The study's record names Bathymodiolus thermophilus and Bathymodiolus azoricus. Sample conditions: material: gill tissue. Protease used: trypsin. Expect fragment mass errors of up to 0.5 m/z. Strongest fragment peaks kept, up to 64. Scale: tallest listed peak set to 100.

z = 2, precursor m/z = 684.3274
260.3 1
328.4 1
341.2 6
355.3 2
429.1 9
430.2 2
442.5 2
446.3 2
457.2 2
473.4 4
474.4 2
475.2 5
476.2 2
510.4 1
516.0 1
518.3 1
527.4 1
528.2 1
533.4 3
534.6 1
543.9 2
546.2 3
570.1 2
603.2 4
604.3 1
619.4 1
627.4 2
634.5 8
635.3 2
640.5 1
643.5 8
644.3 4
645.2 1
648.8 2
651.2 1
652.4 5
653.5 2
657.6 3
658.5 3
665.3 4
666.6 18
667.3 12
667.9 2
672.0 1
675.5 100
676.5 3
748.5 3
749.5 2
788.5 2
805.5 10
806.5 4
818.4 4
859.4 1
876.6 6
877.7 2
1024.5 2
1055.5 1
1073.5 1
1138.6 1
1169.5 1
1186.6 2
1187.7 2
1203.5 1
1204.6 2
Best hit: QTDM[Oxidation]AGNTSSVLK
Probability correct: 99%
Mods: oxidation on M4
Molecular formula: C54H94N16O23S
Precursor mass error: +0.3 ppm
Share of listed intensity explained: 55%
Cleavages seen: 5 of 12
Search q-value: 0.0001
Precursor neutral mass: 1366.640 Da
Order not shown by the fragments: Q1-M4, S9-K13
Interpreted peaks:
675.5  precursor-H2O 2+
805.5  y8
634.5  y6
876.6  y9
475.2  b4-NH3
806.5  y8 13C
603.2  b6-NH3
818.4  b8-NH3
748.5  y7
546.2  b5-NH3
533.4  y5
1204.6  b12-NH3
476.2  b4-NH3 13C
749.5  y7 13C
877.7  y9 13C
635.3  y6 13C
604.3  b6-NH3 13C